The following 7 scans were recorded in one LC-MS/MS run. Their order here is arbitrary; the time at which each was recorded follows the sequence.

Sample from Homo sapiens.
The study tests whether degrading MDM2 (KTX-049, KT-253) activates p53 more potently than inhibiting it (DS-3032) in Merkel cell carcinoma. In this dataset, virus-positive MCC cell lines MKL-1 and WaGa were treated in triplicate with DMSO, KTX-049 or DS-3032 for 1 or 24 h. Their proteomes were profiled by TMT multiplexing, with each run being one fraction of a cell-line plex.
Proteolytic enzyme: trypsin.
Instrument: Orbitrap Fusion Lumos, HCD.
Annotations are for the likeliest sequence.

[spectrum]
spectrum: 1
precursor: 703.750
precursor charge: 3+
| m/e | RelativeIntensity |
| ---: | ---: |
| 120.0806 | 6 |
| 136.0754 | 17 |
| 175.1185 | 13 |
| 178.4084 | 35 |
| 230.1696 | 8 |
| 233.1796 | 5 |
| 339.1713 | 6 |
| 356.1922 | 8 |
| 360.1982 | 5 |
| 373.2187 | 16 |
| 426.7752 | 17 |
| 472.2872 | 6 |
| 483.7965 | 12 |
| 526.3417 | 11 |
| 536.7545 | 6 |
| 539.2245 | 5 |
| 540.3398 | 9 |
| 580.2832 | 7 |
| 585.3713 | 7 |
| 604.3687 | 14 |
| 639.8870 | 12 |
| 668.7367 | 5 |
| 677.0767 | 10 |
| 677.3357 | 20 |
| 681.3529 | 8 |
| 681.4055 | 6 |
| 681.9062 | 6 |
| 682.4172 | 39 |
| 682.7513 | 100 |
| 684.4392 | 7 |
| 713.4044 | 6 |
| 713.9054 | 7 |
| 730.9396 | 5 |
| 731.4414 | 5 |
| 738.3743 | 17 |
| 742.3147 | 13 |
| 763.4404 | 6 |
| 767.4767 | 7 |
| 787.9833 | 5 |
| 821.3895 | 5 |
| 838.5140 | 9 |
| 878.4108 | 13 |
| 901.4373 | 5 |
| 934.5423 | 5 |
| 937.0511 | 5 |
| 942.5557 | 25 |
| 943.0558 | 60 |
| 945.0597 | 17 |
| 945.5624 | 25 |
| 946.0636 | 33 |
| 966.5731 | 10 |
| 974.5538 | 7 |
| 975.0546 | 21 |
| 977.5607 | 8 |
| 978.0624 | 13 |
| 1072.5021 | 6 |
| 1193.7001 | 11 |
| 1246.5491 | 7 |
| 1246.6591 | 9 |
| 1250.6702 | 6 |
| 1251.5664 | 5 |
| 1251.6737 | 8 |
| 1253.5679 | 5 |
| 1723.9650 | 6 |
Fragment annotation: 175.1185 -> y1, 373.2187 -> y3, 472.2872 -> y4, 585.3713 -> y5, 684.4392 -> y6, 426.7752 -> b2^2, 483.7965 -> b3^2, 540.3398 -> b4^2, 604.3687 -> b5^2, 639.8870 -> b6^2, 713.4044 -> b7^2, 356.1922 -> y3-17, 767.4767 -> y7-64, 838.5140 -> y8-64, 966.5731 -> y9-64, 1193.7001 -> y11-64, 682.4172 -> precursor-64^3, 713.9054 -> b7^2 13C
ID: (+304.21)-K(+304.21)DNIQAM(+15.99)VIVPTR (99%)
Eluted at 26.0 min

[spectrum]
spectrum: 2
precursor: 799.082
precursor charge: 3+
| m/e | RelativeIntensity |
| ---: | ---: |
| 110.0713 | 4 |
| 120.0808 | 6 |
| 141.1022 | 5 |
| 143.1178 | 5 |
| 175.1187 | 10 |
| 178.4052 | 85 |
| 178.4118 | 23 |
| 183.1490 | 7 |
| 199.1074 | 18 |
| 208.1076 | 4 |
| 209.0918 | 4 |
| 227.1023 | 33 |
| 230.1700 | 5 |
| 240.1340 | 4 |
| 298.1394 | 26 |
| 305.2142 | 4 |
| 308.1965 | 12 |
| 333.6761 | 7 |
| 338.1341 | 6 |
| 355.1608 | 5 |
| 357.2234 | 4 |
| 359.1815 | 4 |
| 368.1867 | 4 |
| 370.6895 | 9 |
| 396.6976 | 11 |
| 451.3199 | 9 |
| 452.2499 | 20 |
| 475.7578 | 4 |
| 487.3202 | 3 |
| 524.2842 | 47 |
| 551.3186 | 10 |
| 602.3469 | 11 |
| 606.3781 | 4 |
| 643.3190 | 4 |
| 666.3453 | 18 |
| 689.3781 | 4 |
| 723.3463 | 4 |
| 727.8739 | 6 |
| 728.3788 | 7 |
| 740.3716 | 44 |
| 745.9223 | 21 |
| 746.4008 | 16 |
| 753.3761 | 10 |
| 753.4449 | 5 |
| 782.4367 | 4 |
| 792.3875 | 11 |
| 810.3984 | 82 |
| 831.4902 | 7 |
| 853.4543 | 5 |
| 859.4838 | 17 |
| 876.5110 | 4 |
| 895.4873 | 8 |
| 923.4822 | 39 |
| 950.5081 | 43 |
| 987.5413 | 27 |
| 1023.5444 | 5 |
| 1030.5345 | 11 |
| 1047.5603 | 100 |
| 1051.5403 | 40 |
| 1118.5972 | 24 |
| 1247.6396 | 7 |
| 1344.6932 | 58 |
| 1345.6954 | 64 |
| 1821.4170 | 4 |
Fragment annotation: 175.1187 -> y1, 643.3190 -> y5, 740.3716 -> y6, 370.6895 -> y6^2, 853.4543 -> y7, 950.5081 -> y8, 475.7578 -> y8^2, 1047.5603 -> y9, 524.2842 -> y9^2, 1118.5972 -> y10, 1247.6396 -> y11, 1344.6932 -> y12, 452.2499 -> b1, 551.3186 -> b2, 666.3453 -> b3, 753.3761 -> b4, 810.3984 -> b5, 923.4822 -> b6, 1051.5403 -> b7, 723.3463 -> y6-17, 1030.5345 -> y9-17, 727.8739 -> y13-18^2, 487.3202 -> b2-64, 602.3469 -> b3-64, 689.3781 -> b4-64, 746.4008 -> b5-64, 792.3875 -> b5-18, 859.4838 -> b6-64, 987.5413 -> b7-64, 895.4873 -> a6, 1023.5444 -> a7, 199.1074 -> internal-PE-28, 209.0918 -> internal-PE-18, 227.1023 -> internal-PE, 240.1340 -> internal-PAA, 298.1394 -> internal-PEA, 308.1965 -> internal-PPL, 355.1608 -> internal-QPE, 305.2142 -> tag ion, 728.3788 -> y13-18^2 13C, 1345.6954 -> y12 13C
ID: (+304.21)-M(+15.99)VDSGIQPEAPPLPAAYYR (99%)
Eluted at 45.2 min

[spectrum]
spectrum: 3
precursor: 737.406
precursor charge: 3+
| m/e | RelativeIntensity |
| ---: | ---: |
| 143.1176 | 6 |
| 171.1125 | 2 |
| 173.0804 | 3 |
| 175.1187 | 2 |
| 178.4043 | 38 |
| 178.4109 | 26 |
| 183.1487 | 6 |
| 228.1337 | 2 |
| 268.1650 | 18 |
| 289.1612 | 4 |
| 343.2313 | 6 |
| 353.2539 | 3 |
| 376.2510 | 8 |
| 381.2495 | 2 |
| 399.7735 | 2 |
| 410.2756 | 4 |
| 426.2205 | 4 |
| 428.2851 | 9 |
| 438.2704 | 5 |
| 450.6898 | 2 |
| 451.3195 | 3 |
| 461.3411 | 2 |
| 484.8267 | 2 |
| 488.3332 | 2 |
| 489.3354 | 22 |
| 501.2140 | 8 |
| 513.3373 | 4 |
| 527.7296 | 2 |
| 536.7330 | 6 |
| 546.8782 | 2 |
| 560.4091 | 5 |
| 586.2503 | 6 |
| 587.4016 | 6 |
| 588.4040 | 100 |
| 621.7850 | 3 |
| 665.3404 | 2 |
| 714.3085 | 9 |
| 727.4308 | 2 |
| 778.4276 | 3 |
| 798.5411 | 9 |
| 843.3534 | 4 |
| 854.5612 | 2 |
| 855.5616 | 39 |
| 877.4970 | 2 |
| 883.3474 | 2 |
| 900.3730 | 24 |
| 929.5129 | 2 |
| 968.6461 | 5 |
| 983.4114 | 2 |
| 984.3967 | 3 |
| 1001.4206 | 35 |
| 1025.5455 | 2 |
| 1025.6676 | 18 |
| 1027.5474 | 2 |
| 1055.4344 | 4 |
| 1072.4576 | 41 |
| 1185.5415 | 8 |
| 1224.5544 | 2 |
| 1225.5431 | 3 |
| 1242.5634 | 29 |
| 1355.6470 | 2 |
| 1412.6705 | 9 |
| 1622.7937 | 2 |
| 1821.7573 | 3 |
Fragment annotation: 175.1187 -> y1, 289.1612 -> y2, 426.2205 -> y3, 586.2503 -> y4, 714.3085 -> y5, 843.3534 -> y6, 900.3730 -> y7, 450.6898 -> y7^2, 1001.4206 -> y8, 501.2140 -> y8^2, 1072.4576 -> y9, 536.7330 -> y9^2, 1185.5415 -> y10, 1242.5634 -> y11, 621.7850 -> y11^2, 1355.6470 -> y12, 1412.6705 -> y13, 1622.7937 -> y15, 376.2510 -> b1, 489.3354 -> b2, 588.4040 -> b3, 798.5411 -> b5, 855.5616 -> b6, 968.6461 -> b7, 1025.6676 -> b8, 883.3474 -> y7-17, 983.4114 -> y8-18, 984.3967 -> y8-17, 1055.4344 -> y9-17, 527.7296 -> y9-18^2, 1224.5544 -> y11-18, 1225.5431 -> y11-17, 461.3411 -> a2, 560.4091 -> a3, 143.1176 -> internal-LG-28, 171.1125 -> internal-LG, 228.1337 -> internal-GIG, 268.1650 -> internal-PLG, 381.2495 -> internal-PLGI, 438.2704 -> internal-PLGIG
ID: (+304.21)-ALVPLGIGIATGEQC(+57.02)HNR (99%)
Eluted at 54.8 min

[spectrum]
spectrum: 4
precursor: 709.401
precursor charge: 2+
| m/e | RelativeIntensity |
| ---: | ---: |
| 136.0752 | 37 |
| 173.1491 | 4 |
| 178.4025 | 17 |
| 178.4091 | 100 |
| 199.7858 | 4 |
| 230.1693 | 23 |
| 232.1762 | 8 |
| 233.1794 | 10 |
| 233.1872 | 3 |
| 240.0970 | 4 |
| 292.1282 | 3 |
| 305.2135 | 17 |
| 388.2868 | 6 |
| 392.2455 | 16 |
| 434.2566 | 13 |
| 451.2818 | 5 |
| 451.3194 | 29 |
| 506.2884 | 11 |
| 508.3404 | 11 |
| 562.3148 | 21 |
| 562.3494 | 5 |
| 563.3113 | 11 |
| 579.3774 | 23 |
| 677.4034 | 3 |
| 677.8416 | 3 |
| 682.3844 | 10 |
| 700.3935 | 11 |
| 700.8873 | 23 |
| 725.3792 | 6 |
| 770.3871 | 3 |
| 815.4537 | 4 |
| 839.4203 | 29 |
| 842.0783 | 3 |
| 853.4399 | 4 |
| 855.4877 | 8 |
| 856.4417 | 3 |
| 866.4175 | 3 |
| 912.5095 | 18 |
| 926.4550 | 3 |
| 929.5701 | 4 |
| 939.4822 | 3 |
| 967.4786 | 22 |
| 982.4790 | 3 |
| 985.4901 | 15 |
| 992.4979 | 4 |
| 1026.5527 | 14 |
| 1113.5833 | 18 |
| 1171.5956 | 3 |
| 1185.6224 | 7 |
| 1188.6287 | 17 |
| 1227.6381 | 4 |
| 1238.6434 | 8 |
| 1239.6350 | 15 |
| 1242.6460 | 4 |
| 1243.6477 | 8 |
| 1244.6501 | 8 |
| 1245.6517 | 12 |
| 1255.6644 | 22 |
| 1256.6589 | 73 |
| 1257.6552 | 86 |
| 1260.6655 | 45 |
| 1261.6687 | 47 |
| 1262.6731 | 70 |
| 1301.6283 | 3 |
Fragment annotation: 451.3194 -> y1, 579.3774 -> y2, 855.4877 -> y4, 912.5095 -> y5, 1026.5527 -> y6, 392.2455 -> b1, 506.2884 -> b2, 563.3113 -> b3, 839.4203 -> b5, 967.4786 -> b6, 562.3494 -> y2-17, 939.4822 -> a6, 700.3935 -> precursor-18^2, 700.8873 -> precursor-17^2, 305.2135 -> tag ion
ID: (+304.21)-SNGFEQK(+304.21) (98%)
Eluted at 9.4 min

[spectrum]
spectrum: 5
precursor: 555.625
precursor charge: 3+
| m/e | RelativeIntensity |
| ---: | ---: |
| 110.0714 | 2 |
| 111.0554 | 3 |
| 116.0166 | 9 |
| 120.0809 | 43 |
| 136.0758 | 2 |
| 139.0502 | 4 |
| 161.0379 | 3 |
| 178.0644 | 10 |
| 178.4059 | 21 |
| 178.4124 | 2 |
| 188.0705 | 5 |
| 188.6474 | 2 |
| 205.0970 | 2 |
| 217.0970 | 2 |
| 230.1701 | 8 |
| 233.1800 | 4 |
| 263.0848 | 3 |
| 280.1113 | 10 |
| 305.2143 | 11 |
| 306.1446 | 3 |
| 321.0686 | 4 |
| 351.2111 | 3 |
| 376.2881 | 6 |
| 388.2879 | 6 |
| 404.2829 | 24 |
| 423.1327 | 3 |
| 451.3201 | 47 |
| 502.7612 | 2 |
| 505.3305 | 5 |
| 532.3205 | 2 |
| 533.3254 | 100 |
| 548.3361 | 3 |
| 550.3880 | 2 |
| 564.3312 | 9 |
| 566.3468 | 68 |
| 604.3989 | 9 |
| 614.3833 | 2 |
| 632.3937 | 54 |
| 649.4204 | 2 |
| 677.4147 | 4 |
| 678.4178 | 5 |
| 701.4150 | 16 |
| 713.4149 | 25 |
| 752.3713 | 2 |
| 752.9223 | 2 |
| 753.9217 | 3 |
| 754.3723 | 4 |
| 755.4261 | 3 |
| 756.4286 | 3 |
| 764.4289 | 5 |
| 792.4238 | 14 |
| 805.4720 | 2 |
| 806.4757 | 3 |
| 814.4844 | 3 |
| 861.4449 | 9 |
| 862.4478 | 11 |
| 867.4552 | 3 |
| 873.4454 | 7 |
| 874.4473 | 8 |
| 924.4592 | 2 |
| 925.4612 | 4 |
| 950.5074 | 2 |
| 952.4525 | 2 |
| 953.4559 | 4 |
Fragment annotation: 451.3201 -> y1, 566.3468 -> y2, 713.4149 -> y3, 873.4454 -> y4, 404.2829 -> b1, 533.3254 -> b2, 632.3937 -> b3, 792.4238 -> b4, 952.4525 -> b5, 548.3361 -> y2-18, 614.3833 -> b3-18, 376.2881 -> a1, 505.3305 -> a2, 604.3989 -> a3, 764.4289 -> a4, 924.4592 -> a5, 321.0686 -> internal-C(+57.02)C(+57.02), 423.1327 -> internal-C(+57.02)FD, 120.0809 -> immonium F, 305.2143 -> tag ion, 874.4473 -> y4 13C
ID: (+304.21)-VEVC(+57.02)C(+57.02)FDK(+304.21) (99%)
Eluted at 29.5 min

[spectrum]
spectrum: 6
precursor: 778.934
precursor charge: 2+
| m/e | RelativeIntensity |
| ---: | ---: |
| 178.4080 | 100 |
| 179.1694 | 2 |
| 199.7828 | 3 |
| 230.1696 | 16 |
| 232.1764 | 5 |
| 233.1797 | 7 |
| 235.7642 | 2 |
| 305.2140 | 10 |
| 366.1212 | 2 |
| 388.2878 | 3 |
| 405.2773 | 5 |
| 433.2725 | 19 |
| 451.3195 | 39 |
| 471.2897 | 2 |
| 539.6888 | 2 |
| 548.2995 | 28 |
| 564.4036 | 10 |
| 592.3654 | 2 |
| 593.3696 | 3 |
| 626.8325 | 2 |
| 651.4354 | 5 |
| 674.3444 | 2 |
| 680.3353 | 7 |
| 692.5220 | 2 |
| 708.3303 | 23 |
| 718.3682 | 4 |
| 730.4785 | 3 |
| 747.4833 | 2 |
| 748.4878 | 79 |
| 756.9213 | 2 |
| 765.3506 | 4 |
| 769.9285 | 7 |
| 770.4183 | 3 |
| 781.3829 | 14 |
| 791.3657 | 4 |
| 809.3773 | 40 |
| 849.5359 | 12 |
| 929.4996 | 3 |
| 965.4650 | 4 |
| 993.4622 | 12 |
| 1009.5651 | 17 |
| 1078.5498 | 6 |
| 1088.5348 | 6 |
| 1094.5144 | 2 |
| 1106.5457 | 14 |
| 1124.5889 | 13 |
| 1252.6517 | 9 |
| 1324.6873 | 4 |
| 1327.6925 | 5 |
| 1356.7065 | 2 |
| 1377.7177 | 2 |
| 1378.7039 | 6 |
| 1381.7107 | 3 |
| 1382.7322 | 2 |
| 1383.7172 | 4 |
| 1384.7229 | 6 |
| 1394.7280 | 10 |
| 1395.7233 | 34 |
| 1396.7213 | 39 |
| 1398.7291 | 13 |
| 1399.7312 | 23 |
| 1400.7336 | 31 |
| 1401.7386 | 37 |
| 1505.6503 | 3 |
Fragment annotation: 451.3195 -> y1, 564.4036 -> y2, 651.4354 -> y3, 748.4878 -> y4, 849.5359 -> y5, 1009.5651 -> y6, 1124.5889 -> y7, 433.2725 -> b1, 548.2995 -> b2, 708.3303 -> b3, 809.3773 -> b4, 993.4622 -> b6, 1106.5457 -> b7, 730.4785 -> y4-18, 791.3657 -> b4-18, 1088.5348 -> b7-18, 405.2773 -> a1, 680.3353 -> a3, 781.3829 -> a4, 965.4650 -> a6, 1078.5498 -> a7, 769.9285 -> precursor-18^2, 770.4183 -> precursor-17^2, 305.2140 -> tag ion
ID: (+304.21)-QDC(+57.02)TPSLK(+304.21) (99%)
Eluted at 12.8 min

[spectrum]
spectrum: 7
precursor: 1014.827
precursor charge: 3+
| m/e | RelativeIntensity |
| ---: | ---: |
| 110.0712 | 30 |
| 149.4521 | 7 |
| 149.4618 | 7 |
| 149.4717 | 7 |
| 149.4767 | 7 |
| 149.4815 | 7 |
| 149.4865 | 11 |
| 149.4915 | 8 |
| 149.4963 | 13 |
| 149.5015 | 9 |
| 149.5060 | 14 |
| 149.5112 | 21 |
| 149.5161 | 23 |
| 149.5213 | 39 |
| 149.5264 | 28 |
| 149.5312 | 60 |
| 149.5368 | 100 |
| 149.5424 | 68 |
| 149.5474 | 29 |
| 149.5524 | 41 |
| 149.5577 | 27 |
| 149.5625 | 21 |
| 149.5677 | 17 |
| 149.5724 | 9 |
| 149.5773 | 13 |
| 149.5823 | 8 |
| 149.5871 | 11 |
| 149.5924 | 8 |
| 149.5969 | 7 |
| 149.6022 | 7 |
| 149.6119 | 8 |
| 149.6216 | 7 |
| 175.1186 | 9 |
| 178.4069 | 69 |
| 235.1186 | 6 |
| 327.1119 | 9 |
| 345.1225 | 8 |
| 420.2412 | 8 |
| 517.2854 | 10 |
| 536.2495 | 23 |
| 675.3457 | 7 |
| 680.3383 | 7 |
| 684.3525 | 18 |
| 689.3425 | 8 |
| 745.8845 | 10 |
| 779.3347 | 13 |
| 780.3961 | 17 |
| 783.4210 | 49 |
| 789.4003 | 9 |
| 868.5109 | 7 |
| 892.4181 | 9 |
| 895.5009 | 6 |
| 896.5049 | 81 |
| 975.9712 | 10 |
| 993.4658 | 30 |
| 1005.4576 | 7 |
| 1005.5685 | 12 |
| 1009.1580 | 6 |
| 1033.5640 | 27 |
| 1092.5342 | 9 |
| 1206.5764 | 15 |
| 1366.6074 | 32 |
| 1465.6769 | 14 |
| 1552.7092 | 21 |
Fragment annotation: 175.1186 -> y1, 536.2495 -> y4, 779.3347 -> y6, 892.4181 -> y7, 993.4658 -> y8, 1092.5342 -> y9, 1206.5764 -> y10, 1366.6074 -> y11, 1465.6769 -> y12, 1552.7092 -> y13, 1005.4576 -> y17^2, 420.2412 -> b1, 684.3525 -> b3, 783.4210 -> b4, 896.5049 -> b5, 1033.5640 -> b6, 517.2854 -> b6^2, 689.3425 -> b9^2, 745.8845 -> b10^2, 789.4003 -> b11^2, 975.9712 -> b14^2, 680.3383 -> b9-18^2, 780.3961 -> b11-18^2, 868.5109 -> a5, 1005.5685 -> a6, 1009.1580 -> precursor-17^3, 327.1119 -> internal-PSC(+57.02)-18, 345.1225 -> internal-PSC(+57.02), 110.0712 -> immonium H
ID: (+304.21)-DYTVLHPSC(+57.02)LSVC(+57.02)NVTIQDTMER (99%)
Eluted at 53.4 min